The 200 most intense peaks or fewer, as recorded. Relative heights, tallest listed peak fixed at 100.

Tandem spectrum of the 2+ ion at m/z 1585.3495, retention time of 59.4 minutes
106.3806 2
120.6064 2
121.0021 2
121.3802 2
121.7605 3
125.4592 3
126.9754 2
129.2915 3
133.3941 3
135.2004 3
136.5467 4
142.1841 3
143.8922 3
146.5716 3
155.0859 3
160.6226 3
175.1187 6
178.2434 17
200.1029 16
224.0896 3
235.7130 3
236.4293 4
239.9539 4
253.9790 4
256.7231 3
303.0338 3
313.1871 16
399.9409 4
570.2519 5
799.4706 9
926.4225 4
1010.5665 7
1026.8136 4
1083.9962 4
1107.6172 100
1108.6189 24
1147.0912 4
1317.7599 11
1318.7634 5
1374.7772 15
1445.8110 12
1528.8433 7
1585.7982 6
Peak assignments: y1 = 175.1187; y7 = 799.4706; y9 = 1010.5665; y10 = 1107.6172; y12 = 1317.7599; y13 = 1374.7772; y14 = 1445.8110; b2 = 200.1029; b3 = 313.1871; y15-CH4SO = 1528.8433; int PSGVND = 570.2519; y10 isotope = 1108.6189; y12 isotope = 1318.7634
Best match: AQILPSGVNDQLDLLM(ox)AGPIPPNPTELIAR, probability 0.90
Modifications: oxidation on M16
Mass error: -0.3 ppm
Cleavages seen: 9 of 29
Precursor neutral mass: 3168.684 Da
Order not fixed by the main ion series: A1-Q2, L4-M16, P19-I20, P22-N23, P24-A29

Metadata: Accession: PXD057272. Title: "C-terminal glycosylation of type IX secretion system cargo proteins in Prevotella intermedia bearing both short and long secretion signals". This sample is of Prevotella intermedia ATCC 25611 = DSM 20706 origin. Sample conditions: strain: ATCC 25611; medium: brain-heart infusion and tryptic soy broth with hemin, vitamin K and cysteine; time: 24 h growth. The digestion used trypsin. Acquisition instrument: Orbitrap Fusion Lumos.